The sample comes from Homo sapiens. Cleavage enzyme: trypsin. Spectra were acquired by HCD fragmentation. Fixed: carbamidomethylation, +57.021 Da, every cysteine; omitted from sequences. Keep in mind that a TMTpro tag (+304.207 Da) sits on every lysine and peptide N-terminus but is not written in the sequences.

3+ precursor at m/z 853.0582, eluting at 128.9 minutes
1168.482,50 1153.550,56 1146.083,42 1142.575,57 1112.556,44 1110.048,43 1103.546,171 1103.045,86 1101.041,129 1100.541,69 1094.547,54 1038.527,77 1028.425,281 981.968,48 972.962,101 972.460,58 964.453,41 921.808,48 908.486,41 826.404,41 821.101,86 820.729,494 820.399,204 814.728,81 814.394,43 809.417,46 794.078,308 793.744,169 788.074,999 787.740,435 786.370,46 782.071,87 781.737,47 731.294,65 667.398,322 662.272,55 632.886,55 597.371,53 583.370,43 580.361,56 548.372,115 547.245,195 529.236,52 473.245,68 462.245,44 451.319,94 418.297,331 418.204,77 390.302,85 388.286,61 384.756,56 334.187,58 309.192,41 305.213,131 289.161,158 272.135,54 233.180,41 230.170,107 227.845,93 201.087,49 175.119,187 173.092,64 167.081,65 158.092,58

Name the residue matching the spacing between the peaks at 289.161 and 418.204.
The residue mass of glutamate (E) is 129.043, which matches the gap of 129.043.

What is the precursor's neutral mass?
2556.153 Da, i.e. (m/z − 1.00728) × 3.

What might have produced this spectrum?
#1 LPPRQPTVAS(+79.97)PAES(+79.97)DEENR, probability 99%

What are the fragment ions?
ion	m/z
y1	175.119
y2	289.161
y3	418.204
y4	547.245
y5	662.272
b1	418.297
b4(2+)	384.756
b8(2+)	597.371
b9(2+)	632.886
y1-17	158.092
y2-17	272.135
y4-18	529.236
y6-98	731.294
y9-98	1028.425
b10-98(2+)	667.398
a1	390.302
precursor-98(3+)	820.399
tag ion	305.213
precursor-98(3+) 13C	820.729